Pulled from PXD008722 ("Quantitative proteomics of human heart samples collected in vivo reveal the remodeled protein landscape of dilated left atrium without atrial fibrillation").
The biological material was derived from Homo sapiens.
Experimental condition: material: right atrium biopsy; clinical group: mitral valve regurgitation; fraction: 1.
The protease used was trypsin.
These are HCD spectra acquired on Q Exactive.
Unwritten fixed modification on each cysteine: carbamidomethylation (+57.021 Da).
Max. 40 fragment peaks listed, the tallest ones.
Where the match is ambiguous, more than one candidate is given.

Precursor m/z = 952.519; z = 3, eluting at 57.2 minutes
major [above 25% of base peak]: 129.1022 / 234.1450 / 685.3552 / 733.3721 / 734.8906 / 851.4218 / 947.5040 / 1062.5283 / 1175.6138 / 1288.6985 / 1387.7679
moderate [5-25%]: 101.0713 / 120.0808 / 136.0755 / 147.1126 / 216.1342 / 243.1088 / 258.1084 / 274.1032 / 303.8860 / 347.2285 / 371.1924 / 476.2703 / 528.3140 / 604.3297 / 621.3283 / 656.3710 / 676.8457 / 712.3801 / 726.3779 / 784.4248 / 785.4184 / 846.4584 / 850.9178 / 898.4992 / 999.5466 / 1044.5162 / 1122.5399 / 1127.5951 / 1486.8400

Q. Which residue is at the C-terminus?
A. K, lysine.

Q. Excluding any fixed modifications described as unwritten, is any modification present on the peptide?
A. None to report.

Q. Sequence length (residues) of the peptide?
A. The peptide is 25 residues long.

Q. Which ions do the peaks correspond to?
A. 1062.5283 (y9); 1175.6138 (y10); 1288.6985 (y11); 1387.7679 (y12); 685.3552 (b12++); 947.5040 (y8); 733.3721 (y6); 129.1022 (y1-H2O); 234.1450 (y2); 734.8906 (b13++); 898.4992 (b8); 604.3297 (y5); 528.3140 (b5); 846.4584 (y7); 999.5466 (b9); 785.4184 (b7); 656.3710 (b6); 676.8457 (b12-NH3++); 243.1088 (int(QN)); 1486.8400 (y13); 147.1126 (y1); 101.0713 (imm. Q); 258.1084 (int(QE)); 216.1342 (b2); 784.4248 (b14++); 371.1924 (int(LQE)); 726.3779 (b13-NH3++); 621.3283 (b11++); 1127.5951 (b10); 347.2285 (y3); 1044.5162 (y9-H2O); 476.2703 (y4)

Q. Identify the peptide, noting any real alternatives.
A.
* SKQALQELTQNQVVLLDTLEQEISK [99%]

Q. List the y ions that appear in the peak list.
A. y1, y2, y3, y4, y5, y6, y7, y8, y9, y10, y11, y12 and y13.